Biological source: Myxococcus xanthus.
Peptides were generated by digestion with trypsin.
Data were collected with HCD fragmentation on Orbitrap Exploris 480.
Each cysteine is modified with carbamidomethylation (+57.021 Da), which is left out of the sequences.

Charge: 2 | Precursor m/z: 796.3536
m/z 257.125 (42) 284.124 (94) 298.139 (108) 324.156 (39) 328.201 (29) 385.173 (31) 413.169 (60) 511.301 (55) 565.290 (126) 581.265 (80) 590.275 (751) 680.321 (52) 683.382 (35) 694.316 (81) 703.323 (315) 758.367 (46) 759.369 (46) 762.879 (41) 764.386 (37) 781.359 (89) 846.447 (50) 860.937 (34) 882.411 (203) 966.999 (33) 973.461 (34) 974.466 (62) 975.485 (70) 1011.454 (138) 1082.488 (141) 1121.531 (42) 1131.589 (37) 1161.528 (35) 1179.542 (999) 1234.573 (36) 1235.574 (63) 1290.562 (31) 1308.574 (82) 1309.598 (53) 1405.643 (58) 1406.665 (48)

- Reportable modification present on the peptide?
  No modification to report.

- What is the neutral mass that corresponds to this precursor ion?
  It comes to 1590.693 Da, via (m/z − 1.00728) × 2.

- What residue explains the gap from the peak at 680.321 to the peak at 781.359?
  Gap of 101.038 observed, consistent with residue mass 101.048 for threonine (T).

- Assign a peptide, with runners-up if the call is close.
  DAPEPAETTDGFWR
Match confidence: 99%

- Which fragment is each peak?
  b3 284.12
int(APE) 298.14
int(PEP) 324.16
a4 385.17
b4 413.17
y4 565.29
b6 581.27
y10++ 590.28
y5 680.32
y12-H2O++ 694.32
y12++ 703.32
y6 781.36
y7 882.41
y8 1011.45
y9 1082.49
y10-H2O 1161.53
y10 1179.54
y11-H2O 1290.56
y11 1308.57
y12 1405.64

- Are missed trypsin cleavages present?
  Zero.